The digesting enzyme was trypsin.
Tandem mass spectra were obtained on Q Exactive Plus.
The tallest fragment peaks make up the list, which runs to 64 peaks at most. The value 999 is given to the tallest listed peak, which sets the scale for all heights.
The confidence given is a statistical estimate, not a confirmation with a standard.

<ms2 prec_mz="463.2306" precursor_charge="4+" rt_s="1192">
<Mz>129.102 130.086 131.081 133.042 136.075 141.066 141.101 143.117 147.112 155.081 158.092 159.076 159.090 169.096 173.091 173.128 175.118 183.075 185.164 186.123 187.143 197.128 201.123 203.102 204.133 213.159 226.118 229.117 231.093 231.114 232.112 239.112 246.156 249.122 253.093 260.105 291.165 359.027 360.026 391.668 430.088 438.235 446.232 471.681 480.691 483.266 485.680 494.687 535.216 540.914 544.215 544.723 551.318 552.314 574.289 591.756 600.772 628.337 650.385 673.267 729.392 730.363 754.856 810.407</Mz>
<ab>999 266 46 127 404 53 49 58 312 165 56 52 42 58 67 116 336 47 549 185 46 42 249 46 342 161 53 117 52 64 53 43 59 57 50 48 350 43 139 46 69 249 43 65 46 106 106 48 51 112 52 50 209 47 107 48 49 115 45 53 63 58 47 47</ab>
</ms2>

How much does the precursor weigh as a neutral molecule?
Mass (neutral) 1848.893 Da, computed as (m/z − 1.00728) × 4.

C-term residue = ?
K, that is, lysine.

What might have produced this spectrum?
LVEATHHDHC[+57.0215]VLFSGK - 99%

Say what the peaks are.
129.102  y_1-H2O
130.086  y_1-NH3
133.042  immonium C(cam)
147.112  y_1
185.164  a_2
186.123  y_2-H2O
204.133  y_2
213.159  b_2
291.165  y_3
438.235  y_4
551.318  y_5
591.756  b_10-H2O²⁺
650.385  y_6
754.856  y_13²⁺
810.407  y_7

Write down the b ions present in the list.
b2.

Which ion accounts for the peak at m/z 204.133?
The m/z 204.133 peak is y_2, meaning the last 2 residues (GK), charge 1+.